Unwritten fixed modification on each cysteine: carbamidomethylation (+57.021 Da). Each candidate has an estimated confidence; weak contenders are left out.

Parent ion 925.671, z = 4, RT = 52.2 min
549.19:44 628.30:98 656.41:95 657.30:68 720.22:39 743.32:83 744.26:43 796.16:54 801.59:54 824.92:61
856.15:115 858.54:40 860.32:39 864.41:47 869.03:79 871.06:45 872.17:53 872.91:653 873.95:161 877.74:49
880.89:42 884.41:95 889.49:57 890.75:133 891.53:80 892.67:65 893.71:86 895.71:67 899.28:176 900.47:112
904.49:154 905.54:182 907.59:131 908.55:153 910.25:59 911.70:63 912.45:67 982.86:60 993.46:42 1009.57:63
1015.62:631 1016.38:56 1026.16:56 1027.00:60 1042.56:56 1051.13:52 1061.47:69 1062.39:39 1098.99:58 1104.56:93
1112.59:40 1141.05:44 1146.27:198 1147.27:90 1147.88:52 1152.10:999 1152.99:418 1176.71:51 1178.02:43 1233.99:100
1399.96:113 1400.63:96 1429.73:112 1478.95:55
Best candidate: FLEEHPGGEEVLREQAGGDATENFEDVGHSTDAR via the M+1 peak
Estimated probability: 45%
Other candidates: other, probability 55%
Neutral mass: 3698.655 Da (M+1 peak)
Fragment matches:
549.19:44 [unknown] 628.30:98 [a(5)] 656.41:95 [b(5)] 657.30:68 [unknown] 720.22:39 [unknown] 743.32:83 [y(7)] 744.26:43 [y(7) 13C] 796.16:54 [unknown] 801.59:54 [unknown] 824.92:61 [unknown]
856.15:115 [unknown] 858.54:40 [unknown] 860.32:39 [unknown] 864.41:47 [unknown] 869.03:79 [unknown] 871.06:45 [unknown] 872.17:53 [unknown] 872.91:653 [unknown] 873.95:161 [unknown] 877.74:49 [unknown]
880.89:42 [unknown] 884.41:95 [unknown] 889.49:57 [unknown] 890.75:133 [unknown] 891.53:80 [unknown] 892.67:65 [unknown] 893.71:86 [unknown] 895.71:67 [unknown] 899.28:176 [unknown] 900.47:112 [unknown]
904.49:154 [unknown] 905.54:182 [unknown] 907.59:131 [unknown] 908.55:153 [unknown] 910.25:59 [unknown] 911.70:63 [unknown] 912.45:67 [unknown] 982.86:60 [unknown] 993.46:42 [unknown] 1009.57:63 [unknown]
1015.62:631 [y(29)³⁺] 1016.38:56 [unknown] 1026.16:56 [b(19)²⁺] 1027.00:60 [unknown] 1042.56:56 [unknown] 1051.13:52 [unknown] 1061.47:69 [unknown] 1062.39:39 [unknown] 1098.99:58 [unknown] 1104.56:93 [unknown]
1112.59:40 [unknown] 1141.05:44 [unknown] 1146.27:198 [unknown] 1147.27:90 [unknown] 1147.88:52 [unknown] 1152.10:999 [b(32)³⁺] 1152.99:418 [unknown] 1176.71:51 [b(22)²⁺] 1178.02:43 [unknown] 1233.99:100 [b(23)²⁺]
1399.96:113 [unknown] 1400.63:96 [unknown] 1429.73:112 [unknown] 1478.95:55 [b(27)²⁺]

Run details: Enzyme used for proteolysis: trypsin. Fragment ions were generated by CID. Fragment masses are of low resolution, good to about 0.5 m/z.